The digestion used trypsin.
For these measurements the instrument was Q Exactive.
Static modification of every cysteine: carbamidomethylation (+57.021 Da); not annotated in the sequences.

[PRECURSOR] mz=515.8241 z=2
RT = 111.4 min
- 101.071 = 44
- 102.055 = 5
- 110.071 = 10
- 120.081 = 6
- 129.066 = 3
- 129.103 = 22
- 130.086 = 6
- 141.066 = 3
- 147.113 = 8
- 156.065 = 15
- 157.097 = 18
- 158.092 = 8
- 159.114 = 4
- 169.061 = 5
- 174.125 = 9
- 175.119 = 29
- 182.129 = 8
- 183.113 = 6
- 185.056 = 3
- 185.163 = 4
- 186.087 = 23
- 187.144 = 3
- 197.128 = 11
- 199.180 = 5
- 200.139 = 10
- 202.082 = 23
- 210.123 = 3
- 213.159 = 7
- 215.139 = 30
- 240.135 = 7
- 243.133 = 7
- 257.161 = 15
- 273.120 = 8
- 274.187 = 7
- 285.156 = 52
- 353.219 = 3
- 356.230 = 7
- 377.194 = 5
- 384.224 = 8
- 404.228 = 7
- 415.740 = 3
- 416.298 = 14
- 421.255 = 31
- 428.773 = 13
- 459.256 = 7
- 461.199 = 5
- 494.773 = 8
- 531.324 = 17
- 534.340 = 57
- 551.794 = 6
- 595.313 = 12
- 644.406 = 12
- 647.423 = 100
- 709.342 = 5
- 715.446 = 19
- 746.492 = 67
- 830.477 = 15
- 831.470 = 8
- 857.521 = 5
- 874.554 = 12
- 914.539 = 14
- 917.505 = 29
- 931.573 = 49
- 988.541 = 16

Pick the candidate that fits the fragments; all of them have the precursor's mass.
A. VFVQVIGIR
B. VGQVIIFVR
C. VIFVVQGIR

VGQVIIFVR, choice B.

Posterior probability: 99%
Fragment assignments: 647.42 is y(5), 746.49 is y(6), 534.34 is y(4), 285.16 is b(3), 931.57 is y(8), 101.07 is Imm-Q, 421.26 is y(3), 175.12 is y(1), 186.09 is internal-GQ, 129.10 is a(2), 157.10 is b(2), 257.16 is a(3), 914.54 is y(8)-NH3, 874.55 is y(7), 384.22 is b(4), 158.09 is y(1)-NH3, 274.19 is y(2), 356.23 is a(4), 213.16 is internal-VI, 404.23 is y(3)-NH3, 120.08 is Imm-F, 857.52 is y(7)-NH3, 185.16 is internal-VI-CO